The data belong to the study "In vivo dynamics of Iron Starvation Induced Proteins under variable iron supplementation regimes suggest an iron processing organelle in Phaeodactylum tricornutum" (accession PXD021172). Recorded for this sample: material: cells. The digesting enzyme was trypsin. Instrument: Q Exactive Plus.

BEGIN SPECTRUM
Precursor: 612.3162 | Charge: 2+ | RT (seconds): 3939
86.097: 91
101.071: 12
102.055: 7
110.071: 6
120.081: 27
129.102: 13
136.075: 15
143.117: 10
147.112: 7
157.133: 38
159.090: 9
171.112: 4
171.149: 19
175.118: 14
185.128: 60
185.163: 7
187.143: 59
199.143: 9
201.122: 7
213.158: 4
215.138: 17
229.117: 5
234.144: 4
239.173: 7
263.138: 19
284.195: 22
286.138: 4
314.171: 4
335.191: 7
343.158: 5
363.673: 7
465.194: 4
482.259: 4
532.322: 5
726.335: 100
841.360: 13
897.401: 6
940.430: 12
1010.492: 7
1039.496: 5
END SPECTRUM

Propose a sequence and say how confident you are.
ALVVDPFC(cam)FR, near certain

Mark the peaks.
175.118 y1, 726.335 y5, 363.673 y5(2+), 841.360 y6, 940.430 y7, 1039.496 y8, 185.128 b2, 284.195 b3, 465.194 y3-NH3, 157.133 a2, 171.149 internal VV-CO, 185.163 internal LV-CO, 199.143 internal VV, 213.158 internal LV, 314.171 internal VVD, 86.097 L/I immonium, 120.081 F immonium

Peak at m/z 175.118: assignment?
The ion y1 accounts for m/z 175.118: the last residue (R), charge 1+.

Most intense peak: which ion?
m/z 726.335 = y5; the last 5 residues (PFCFR), charge 1+.

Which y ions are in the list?
y1, y5, y6, y7 and y8.